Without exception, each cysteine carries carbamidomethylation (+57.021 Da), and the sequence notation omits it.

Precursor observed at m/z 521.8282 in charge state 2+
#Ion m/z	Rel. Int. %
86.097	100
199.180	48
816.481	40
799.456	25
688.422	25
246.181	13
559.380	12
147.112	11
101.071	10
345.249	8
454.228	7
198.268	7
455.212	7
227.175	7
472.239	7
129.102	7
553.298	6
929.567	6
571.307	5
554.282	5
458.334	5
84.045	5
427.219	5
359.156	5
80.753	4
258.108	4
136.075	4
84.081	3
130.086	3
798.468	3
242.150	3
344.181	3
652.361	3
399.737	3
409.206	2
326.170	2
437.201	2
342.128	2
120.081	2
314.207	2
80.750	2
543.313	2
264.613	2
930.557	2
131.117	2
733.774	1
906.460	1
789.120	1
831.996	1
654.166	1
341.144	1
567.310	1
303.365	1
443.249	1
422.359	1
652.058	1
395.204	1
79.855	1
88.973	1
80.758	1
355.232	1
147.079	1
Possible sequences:
  LLQETLVVK	very strong
Mods: none
Mass error: -1.5 ppm
Intensity explained: 81%
Bonds covered: 8 of 8
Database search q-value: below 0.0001
Residues whose order the peaks leave open: none
Peaks accounted for: 84.045 [immonium E-H2O]; 84.081 [immonium K-NH3]; 86.097 [immonium L/I]; 101.071 [immonium Q]; 129.102 [y1-H2O]; 130.086 [y1-NH3]; 147.112 [y1]; 199.180 [a2]; 227.175 [b2]; 242.150 [int. LQ]; 246.181 [y2]; 258.108 [int. QE]; 314.207 [int. TLV]; 326.170 [int. ETL-H2O]; 341.144 [int. QET-H2O]; 344.181 [int. ETL]; 345.249 [y3]; 355.232 [b3]; 359.156 [int. QET]; 399.737 [y7-H2O++]; 443.249 [int. ETLV]; 458.334 [y4]; 472.239 [int. LQET]; 559.380 [y5]; 567.310 [b5-H2O]; 688.422 [y6]; 798.468 [y7-H2O]; 799.456 [y7-NH3]; 816.481 [y7]; 929.567 [y8]

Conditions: Species of origin: Schistosoma mansoni. Experimental condition: material: esophageal fragment of adult worm; time: adult, 45 days after mouse infection. Digestion protease: trypsin. The instrument was Q Exactive HF.